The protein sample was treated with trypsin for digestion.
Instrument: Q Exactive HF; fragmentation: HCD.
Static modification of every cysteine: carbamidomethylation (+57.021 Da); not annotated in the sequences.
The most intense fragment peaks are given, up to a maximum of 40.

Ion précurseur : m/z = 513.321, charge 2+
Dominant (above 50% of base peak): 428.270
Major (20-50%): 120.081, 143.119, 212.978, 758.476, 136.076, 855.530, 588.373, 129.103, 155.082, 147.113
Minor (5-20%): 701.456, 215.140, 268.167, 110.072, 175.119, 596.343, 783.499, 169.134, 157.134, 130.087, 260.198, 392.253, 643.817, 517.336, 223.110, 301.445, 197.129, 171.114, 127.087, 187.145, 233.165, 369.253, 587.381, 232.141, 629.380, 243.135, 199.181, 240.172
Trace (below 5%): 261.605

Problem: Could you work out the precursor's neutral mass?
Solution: 1024.627 Da, calculated as (m/z − 1.00728) × 2.

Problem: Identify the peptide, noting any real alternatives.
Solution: GIPGLASGIIK
Probability: 0.99
Competing matches: none in contention

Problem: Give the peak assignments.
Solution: 127.087 [PG-CO internal] | 129.103 [y1-H2O+] | 130.087 [y1-NH3+] | 143.119 [a2+] | 147.113 [y1+] | 155.082 [PG internal] | 171.114 [b2+] | 240.172 [a3+] | 260.198 [y2+] | 268.167 [b3+] | 428.270 [y9++] | 517.336 [y5+] | 588.373 [y6+] | 596.343 [b7+] | 701.456 [y7+] | 758.476 [y8+] | 855.530 [y9+]

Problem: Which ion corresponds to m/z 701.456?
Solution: The peak at m/z 701.456 is y7+: the last 7 residues (LASGIIK), charge 1+.

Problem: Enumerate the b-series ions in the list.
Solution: b2, b3 and b7.

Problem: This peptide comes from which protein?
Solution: Solute carrier family 12 member 4 (slc12a4, F1QBW2), residues 376 to 386.

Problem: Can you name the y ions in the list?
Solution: y1, y2, y5, y6, y7, y8 and y9.